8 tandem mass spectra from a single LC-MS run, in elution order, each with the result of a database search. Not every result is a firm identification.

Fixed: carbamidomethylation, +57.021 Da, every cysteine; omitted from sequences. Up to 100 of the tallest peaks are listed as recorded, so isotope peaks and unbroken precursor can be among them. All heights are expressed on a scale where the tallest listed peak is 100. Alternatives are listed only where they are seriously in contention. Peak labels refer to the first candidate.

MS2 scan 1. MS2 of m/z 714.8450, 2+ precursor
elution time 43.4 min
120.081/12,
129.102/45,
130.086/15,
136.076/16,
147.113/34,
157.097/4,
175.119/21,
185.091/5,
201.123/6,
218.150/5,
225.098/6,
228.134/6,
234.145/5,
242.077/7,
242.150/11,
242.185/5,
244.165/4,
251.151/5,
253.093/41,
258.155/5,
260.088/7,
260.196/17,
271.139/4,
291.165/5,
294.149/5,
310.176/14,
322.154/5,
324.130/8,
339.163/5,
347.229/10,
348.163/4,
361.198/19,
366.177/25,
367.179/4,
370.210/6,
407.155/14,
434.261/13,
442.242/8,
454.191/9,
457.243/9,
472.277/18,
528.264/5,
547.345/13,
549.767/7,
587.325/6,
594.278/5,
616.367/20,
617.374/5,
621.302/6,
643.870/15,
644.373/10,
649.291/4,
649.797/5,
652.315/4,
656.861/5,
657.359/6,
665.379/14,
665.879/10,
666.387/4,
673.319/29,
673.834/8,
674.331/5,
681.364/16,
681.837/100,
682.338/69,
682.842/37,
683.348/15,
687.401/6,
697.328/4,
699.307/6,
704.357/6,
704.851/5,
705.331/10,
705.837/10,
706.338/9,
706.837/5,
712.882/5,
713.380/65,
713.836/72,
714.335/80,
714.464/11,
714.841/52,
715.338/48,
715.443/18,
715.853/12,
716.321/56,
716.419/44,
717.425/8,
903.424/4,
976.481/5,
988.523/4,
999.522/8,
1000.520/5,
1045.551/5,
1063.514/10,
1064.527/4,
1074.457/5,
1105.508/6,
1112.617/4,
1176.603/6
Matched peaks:
| m/z | ion |
|---|---|
| 175.119 | y1 +R |
| 621.302 | y5 |
| 976.481 | y8 +QQV |
| 1063.514 | y9 +S |
| 1176.603 | y10 +L |
| 253.093 | b2 +DH |
| 366.177 | b3 +L |
| 999.522 | y9-CH4SO |
| 348.163 | b3-H2O |
| 225.098 | a2 |
| 367.179 | b3 isotope |
| 1000.520 | y9-CH4SO isotope |
Top hit: DHLSQQVGM[+15.9949]LER
Confidence: probable
Chemical formula: C58H97N19O21S
Share of listed intensity explained: 10%
Bonds covered: 5 of 11
Order taken from the database: D1-H2, Q5-V7, G8-E11

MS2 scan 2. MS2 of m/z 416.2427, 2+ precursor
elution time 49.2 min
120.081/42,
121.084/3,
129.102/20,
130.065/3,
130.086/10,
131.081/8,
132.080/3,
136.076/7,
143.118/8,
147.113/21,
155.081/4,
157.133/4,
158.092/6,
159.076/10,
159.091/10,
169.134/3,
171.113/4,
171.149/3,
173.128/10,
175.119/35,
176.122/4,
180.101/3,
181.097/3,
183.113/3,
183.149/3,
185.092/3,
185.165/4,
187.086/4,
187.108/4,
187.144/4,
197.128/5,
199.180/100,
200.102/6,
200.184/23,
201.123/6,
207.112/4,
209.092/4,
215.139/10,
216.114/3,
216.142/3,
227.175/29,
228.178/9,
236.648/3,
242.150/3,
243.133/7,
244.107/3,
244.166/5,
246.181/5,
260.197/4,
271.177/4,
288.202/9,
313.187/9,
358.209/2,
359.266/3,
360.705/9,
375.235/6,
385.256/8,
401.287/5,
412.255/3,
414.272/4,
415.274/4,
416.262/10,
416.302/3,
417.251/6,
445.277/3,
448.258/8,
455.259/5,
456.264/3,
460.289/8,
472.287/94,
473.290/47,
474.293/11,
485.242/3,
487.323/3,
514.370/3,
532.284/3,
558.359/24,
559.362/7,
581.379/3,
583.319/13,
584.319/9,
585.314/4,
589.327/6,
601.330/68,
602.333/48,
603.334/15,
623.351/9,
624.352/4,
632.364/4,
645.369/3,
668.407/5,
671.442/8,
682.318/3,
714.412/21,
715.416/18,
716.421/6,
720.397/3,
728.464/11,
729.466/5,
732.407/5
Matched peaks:
| m/z | ion |
|---|---|
| 175.119 | y1 +R |
| 288.202 | y2 +L |
| 385.256 | y3 +P |
| 645.369 | y5 +LM[+15.9949] |
| 732.407 | y6 +S |
| 187.108 | b2 +VS |
| 158.092 | y1-NH3 |
| 271.177 | y2-NH3 |
| 581.379 | y5-CH4SO |
| 668.407 | y6-CH4SO |
| 176.122 | y1 isotope |
Top hit: VSLM[+15.9949]PLR
Confidence: probable
Other possibilities: YVPPSLR (outside chance)
Another sequence also explains some of the peaks.
Chemical formula: C36H66N10O10S
Share of listed intensity explained: 8%
Bonds covered: 5 of 6
Order taken from the database: L3-M4

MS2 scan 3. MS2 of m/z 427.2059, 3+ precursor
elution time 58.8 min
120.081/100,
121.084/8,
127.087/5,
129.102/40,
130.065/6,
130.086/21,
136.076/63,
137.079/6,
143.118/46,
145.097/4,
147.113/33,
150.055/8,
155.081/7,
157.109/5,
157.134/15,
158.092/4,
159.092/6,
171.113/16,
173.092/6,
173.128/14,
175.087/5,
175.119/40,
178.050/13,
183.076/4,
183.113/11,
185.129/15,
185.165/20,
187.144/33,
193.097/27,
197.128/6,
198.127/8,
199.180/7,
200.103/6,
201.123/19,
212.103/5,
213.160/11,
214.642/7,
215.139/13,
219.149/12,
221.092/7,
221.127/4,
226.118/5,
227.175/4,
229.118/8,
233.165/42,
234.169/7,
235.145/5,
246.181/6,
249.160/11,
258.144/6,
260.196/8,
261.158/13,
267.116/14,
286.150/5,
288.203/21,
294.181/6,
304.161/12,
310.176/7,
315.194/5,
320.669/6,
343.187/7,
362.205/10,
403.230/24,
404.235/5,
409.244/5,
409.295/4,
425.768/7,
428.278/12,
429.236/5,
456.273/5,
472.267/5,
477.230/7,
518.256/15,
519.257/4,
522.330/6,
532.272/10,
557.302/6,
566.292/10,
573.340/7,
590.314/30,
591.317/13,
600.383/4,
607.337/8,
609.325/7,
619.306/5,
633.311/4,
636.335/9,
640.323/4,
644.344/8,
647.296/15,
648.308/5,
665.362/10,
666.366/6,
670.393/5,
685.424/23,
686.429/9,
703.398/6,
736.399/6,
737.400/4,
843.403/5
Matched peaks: -
Top hit: none found

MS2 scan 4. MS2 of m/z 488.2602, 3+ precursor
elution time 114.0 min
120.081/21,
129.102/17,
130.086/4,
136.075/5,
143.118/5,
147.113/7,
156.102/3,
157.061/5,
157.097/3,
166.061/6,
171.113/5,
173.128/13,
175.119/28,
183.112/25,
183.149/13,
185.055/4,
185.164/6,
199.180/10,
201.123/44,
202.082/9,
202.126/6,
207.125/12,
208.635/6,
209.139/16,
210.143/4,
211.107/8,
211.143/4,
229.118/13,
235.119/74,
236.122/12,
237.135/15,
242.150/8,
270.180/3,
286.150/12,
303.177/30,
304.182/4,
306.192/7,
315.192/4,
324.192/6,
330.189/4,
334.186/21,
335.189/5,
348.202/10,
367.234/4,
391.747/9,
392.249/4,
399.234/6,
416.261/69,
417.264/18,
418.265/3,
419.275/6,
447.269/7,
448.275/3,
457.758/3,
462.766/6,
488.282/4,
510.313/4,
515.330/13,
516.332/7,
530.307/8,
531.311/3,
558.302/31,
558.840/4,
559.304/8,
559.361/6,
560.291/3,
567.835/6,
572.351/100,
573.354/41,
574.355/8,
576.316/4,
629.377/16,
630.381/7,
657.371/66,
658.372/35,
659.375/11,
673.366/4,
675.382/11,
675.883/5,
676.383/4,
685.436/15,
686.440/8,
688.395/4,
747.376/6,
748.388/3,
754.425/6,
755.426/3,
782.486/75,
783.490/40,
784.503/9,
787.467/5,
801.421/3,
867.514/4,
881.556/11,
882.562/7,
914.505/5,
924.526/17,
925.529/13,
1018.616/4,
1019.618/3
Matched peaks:
| m/z | ion |
|---|---|
| 147.113 | y1 +K |
| 673.366 | y5 |
| 801.421 | y6 +Q |
| 914.505 | y7 +L |
| 457.758 | y7^2 |
| 202.082 | b2 +SN |
| 129.102 | y1-H2O |
| 130.086 | y1-NH3 |
| 185.055 | b2-NH3 |
| 120.081 | imm. F |
Top hit: SNFSILQLHEFK
Confidence: probable
Chemical formula: C68H103N17O19
Share of listed intensity explained: 6%
Bonds covered: 5 of 11
Order taken from the database: S1-N2, F3-I5, L8-F11

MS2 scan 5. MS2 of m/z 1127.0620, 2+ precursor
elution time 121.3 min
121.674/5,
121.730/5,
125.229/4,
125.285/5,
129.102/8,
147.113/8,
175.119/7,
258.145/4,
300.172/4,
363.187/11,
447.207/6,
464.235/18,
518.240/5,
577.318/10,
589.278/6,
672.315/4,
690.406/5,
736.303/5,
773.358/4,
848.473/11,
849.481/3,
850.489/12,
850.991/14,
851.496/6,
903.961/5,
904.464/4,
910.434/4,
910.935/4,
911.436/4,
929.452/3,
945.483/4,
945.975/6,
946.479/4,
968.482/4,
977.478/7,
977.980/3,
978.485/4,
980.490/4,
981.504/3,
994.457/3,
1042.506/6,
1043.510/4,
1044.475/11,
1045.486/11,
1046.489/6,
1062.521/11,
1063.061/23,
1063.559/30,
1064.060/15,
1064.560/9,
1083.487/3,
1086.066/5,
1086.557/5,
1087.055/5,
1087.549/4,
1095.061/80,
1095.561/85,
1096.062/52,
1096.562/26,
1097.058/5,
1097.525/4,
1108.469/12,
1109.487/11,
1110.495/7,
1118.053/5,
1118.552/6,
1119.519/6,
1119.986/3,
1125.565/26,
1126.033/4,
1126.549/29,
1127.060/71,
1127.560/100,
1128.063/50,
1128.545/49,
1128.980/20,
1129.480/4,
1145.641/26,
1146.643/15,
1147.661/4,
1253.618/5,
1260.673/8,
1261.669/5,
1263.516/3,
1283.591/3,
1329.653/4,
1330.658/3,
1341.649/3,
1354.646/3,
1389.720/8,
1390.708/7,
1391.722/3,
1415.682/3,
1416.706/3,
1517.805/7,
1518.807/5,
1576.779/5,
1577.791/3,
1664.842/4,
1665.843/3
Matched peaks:
| m/z | ion |
|---|---|
| 147.113 | y1 +K |
| 363.187 | y3 +SE |
| 464.235 | y4 +T |
| 577.318 | y5 +L |
| 690.406 | y6 +L |
| 848.473 | y8 +SA |
| 1145.641 | y11 +PTV |
| 1260.673 | y12 +D |
| 1389.720 | y13 +E |
| 1517.805 | y14 +K |
| 1664.842 | y15 +M[+15.9949] |
| 903.961 | y17^2 +AA |
| 977.478 | y18^2 +M[+15.9949] |
| 300.172 | b2 +LW |
| 447.207 | b3 +M[+15.9949] |
| 518.240 | b4 +A |
| 589.278 | b5 +A |
| 1108.469 | b9 |
| 945.975 | b17^2 |
| 129.102 | y1-H2O |
| 258.145 | y2-H2O |
| 945.483 | y18-CH4SO^2 |
| 968.482 | y18-H2O^2 |
| 672.315 | b6-CH4SO |
| 929.452 | b8-CH4SO |
| 1044.475 | b9-CH4SO |
| 1341.649 | b12-CH4SO |
| 773.358 | b14-H2O^2 |
| 980.490 | b18-H2O^2 |
| 1095.061 | precursor-CH4SO^2 |
| 1118.053 | precursor-H2O^2 |
| 1127.060 | precursor^2 |
| 849.481 | y8 isotope |
| 904.464 | y17^2 isotope |
| 946.479 | b17^2 isotope |
| 977.980 | y18^2 isotope |
| 978.485 | y18^2 2nd isotope |
| 1045.486 | b9-CH4SO isotope |
| 1046.489 | b9-CH4SO 2nd isotope |
| 1095.561 | precursor-CH4SO^2 isotope |
| 1096.062 | precursor-CH4SO^2 2nd isotope |
| 1096.562 | precursor-CH4SO^2 3rd isotope |
| 1118.552 | precursor-H2O^2 isotope |
| 1127.560 | precursor^2 isotope |
| 1128.063 | precursor^2 2nd isotope |
| 1146.643 | y11 isotope |
| 1261.669 | y12 isotope |
| 1518.807 | y14 isotope |
| 1665.843 | y15 isotope |
Top hit: LWM[+15.9949]AAM[+15.9949]KEDPTVSALLTSEK
Confidence: secure
Chemical formula: C98H161N23O33S2
Share of listed intensity explained: 64%
Bonds covered: 14 of 19
Order taken from the database: L1-W2, P10-V12, S13-A14, S18-E19

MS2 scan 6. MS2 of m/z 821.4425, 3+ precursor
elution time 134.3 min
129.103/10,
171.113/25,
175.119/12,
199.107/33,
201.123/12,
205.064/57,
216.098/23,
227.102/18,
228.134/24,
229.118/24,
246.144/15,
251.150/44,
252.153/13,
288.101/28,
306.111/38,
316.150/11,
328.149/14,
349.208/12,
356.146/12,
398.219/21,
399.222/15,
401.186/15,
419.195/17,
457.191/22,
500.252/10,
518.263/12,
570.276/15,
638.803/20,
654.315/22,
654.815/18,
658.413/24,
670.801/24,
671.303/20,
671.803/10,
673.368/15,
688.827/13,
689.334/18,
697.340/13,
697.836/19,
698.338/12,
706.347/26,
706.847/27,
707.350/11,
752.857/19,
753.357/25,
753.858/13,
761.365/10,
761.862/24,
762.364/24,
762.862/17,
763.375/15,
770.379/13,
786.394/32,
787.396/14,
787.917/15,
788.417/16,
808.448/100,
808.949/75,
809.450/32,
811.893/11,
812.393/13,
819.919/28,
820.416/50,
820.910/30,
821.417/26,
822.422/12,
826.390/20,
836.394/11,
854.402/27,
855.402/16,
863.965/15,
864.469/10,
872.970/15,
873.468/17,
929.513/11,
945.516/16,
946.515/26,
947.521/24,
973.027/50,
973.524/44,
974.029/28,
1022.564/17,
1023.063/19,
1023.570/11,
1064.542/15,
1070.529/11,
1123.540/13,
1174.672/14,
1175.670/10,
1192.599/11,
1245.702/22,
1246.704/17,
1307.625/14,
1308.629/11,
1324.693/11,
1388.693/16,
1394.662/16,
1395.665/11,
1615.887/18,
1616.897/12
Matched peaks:
| m/z | ion |
|---|---|
| 349.208 | y3 +TTK |
| 658.413 | y6 +PVL |
| 1174.672 | y11 |
| 1245.702 | y12 +A |
| 1615.887 | y16 |
| 808.448 | y16^2 |
| 872.970 | y17^2 +E |
| 929.513 | y18^2 +L |
| 973.027 | y19^2 +S |
| 1022.564 | y20^2 +V |
| 205.064 | b2 +M[+15.9949]G |
| 306.111 | b3 +T |
| 419.195 | b4 +L |
| 518.263 | b5 +V |
| 129.103 | y1-H2O |
| 863.965 | y17-H2O^2 |
| 288.101 | b3-H2O |
| 401.186 | b4-H2O |
| 500.252 | b5-H2O |
| 808.949 | y16^2 isotope |
| 809.450 | y16^2 2nd isotope |
| 864.469 | y17-H2O^2 isotope |
| 873.468 | y17^2 isotope |
| 973.524 | y19^2 isotope |
| 974.029 | y19^2 2nd isotope |
| 1023.063 | y20^2 isotope |
| 1023.570 | y20^2 2nd isotope |
| 1175.670 | y11 isotope |
| 1246.704 | y12 isotope |
| 1616.897 | y16 isotope |
Top hit: M[+15.9949]GTLVSLEPSSVASDVSKPVLTTK
Confidence: secure
Chemical formula: C106H184N26O38S
Share of listed intensity explained: 37%
Bonds covered: 11 of 23
Order taken from the database: M1-G2, P9-V12, S14-K18, P19-L21, T22-K24

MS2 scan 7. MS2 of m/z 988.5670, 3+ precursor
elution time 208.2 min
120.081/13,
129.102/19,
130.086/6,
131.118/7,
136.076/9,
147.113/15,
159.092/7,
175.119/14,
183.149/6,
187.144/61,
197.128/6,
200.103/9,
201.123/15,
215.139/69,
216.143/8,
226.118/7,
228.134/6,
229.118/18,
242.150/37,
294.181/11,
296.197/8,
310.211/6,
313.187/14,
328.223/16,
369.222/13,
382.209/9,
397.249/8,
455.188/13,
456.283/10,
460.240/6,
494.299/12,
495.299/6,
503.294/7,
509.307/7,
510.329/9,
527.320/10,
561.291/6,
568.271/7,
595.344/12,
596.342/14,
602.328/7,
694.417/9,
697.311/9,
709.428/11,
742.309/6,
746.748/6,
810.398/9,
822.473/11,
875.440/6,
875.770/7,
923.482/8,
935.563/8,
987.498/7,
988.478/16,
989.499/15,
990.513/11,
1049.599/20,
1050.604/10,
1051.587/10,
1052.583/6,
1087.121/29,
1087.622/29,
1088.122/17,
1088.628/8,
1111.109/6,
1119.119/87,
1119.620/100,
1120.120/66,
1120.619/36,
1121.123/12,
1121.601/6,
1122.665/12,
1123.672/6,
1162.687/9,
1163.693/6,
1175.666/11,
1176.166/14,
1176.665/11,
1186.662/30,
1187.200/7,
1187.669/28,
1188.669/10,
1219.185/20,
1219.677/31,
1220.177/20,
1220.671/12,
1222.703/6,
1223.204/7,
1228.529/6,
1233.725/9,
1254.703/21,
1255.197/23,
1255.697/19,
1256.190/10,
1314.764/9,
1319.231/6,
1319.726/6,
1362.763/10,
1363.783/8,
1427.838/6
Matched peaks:
| m/z | ion |
|---|---|
| 175.119 | y1 +R |
| 503.294 | y4 +SIQ |
| 1186.662 | y10 |
| 1314.764 | y11 +K |
| 1427.838 | y12 +L |
| 1119.119 | y19^2 |
| 1175.666 | y20^2 +L |
| 1219.185 | y21^2 +S |
| 1254.703 | y22^2 +A |
| 215.139 | b2 +TI |
| 328.223 | b3 +L |
| 456.283 | b4 +Q |
| 527.320 | b5 +A |
| 1122.665 | y10-CH4SO |
| 1087.121 | y19-CH4SO^2 |
| 1222.703 | y22-CH4SO^2 |
| 197.128 | b2-H2O |
| 310.211 | b3-H2O |
| 509.307 | b5-H2O |
| 596.342 | b6-H2O |
| 709.428 | b7-H2O |
| 187.144 | a2 |
| 200.103 | internal-QA |
| 201.123 | internal-SL |
| 226.118 | internal-PQ |
| 229.118 | internal-DI |
| 242.150 | internal-LQ |
| 313.187 | internal-LQA |
| 455.188 | internal-PQND |
| 568.271 | internal-PQNDI |
| 216.143 | b2 isotope |
| 1087.622 | y19-CH4SO^2 isotope |
| 1088.122 | y19-CH4SO^2 2nd isotope |
| 1088.628 | y19-CH4SO^2 3rd isotope |
| 1119.620 | y19^2 isotope |
| 1120.120 | y19^2 2nd isotope |
| 1120.619 | y19^2 3rd isotope |
| 1123.672 | y10-CH4SO isotope |
| 1176.166 | y20^2 isotope |
| 1176.665 | y20^2 2nd isotope |
| 1187.669 | y10 isotope |
| 1188.669 | y10 2nd isotope |
| 1219.677 | y21^2 isotope |
| 1220.177 | y21^2 2nd isotope |
| 1220.671 | y21^2 3rd isotope |
| 1223.204 | y22-CH4SO^2 isotope |
| 1255.197 | y22^2 isotope |
| 1255.697 | y22^2 2nd isotope |
| 1256.190 | y22^2 3rd isotope |
Top hit: TILQASLPQNDIEILKPVNM[+15.9949]LLSIQR
Confidence: probable
Chemical formula: C131H227N35O40S
Share of listed intensity explained: 69%
Bonds covered: 11 of 25
Order taken from the database: T1-I2, P8-I14, P17-L22, S23-Q25

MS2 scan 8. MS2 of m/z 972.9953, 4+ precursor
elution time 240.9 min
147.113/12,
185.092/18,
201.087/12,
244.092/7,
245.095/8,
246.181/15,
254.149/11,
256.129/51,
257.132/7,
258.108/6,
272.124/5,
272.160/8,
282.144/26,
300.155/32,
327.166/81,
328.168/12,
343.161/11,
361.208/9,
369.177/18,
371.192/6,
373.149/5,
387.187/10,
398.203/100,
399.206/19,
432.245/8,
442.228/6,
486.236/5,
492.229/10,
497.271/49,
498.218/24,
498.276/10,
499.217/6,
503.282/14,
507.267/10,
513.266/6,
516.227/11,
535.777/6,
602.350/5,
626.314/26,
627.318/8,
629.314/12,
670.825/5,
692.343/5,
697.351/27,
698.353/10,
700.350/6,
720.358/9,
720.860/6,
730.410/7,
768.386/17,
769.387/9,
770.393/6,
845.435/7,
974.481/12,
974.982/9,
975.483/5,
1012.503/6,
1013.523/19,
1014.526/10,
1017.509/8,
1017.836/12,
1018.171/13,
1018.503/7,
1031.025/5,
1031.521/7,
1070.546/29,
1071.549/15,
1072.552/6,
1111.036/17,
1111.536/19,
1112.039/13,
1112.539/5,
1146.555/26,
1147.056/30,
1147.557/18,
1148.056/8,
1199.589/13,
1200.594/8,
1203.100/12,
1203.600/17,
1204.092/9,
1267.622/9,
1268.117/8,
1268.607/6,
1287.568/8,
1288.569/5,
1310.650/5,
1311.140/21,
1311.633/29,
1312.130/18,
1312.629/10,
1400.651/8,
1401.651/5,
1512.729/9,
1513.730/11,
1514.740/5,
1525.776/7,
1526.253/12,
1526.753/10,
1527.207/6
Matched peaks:
| m/z | ion |
|---|---|
| 147.113 | y1 +K |
| 246.181 | y2 +V |
| 361.208 | y3 +D |
| 432.245 | y4 +A |
| 503.282 | y5 +A |
| 602.350 | y6 +V |
| 730.410 | y7 +Q |
| 845.435 | y8 +D |
| 1013.523 | y10 +PA |
| 507.267 | y10^2 |
| 1070.546 | y11 +G |
| 535.777 | y11^2 |
| 1199.589 | y12 +E |
| 1512.729 | y15 +GQQ |
| 1017.509 | y29^3 |
| 185.092 | b2 +[+42.0106]-AA |
| 256.129 | b3 +A |
| 327.166 | b4 +A |
| 398.203 | b5 +A |
| 497.271 | b6 +V |
| 626.314 | b7 +E |
| 697.351 | b8 +A |
| 768.386 | b9 +A |
| 1513.730 | b31-H2O^2 |
| 201.087 | internal-EA |
| 244.092 | internal-DQ |
| 245.095 | internal-PM[+15.9949] |
| 258.108 | internal-QE |
| 272.124 | internal-EAA |
| 282.144 | internal-AVE-H2O |
| 300.155 | internal-AVE |
| 343.161 | internal-DQV |
| 371.192 | internal-AAVE |
| 486.236 | internal-PM[+15.9949]GAL |
| 257.132 | b3 isotope |
| 328.168 | b4 isotope |
| 399.206 | b5 isotope |
| 498.276 | b6 isotope |
| 627.318 | b7 isotope |
| 698.353 | b8 isotope |
| 769.387 | b9 isotope |
| 770.393 | b9 2nd isotope |
| 1014.526 | y10 isotope |
| 1017.836 | y29^3 isotope |
| 1018.171 | y29^3 2nd isotope |
| 1018.503 | y29^3 3rd isotope |
| 1071.549 | y11 isotope |
| 1072.552 | y11 2nd isotope |
| 1200.594 | y12 isotope |
Top hit: [+42.0106]-AAAAAVEAAAPM[+15.9949]GALWGLVHDFVVGQQEGPADQVAADVK
Confidence: probable
Chemical formula: C172H266N46O55S
Share of listed intensity explained: 60%
Bonds covered: 21 of 38
Order taken from the database: A1-A2, P11-V24, G25-Q27, P30-A31

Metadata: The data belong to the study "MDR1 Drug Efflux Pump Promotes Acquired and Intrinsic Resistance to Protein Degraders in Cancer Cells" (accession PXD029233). The specimen is from Homo sapiens. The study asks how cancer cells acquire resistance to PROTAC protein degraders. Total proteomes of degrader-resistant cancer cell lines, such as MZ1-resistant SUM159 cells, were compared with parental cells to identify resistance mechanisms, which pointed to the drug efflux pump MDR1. Experimental condition: strain: SUM159; material: cancer cells; resistance: MZ1-resistant; extract: total proteome. The peptides come from proteins digested with trypsin. Method used for fragmentation: HCD.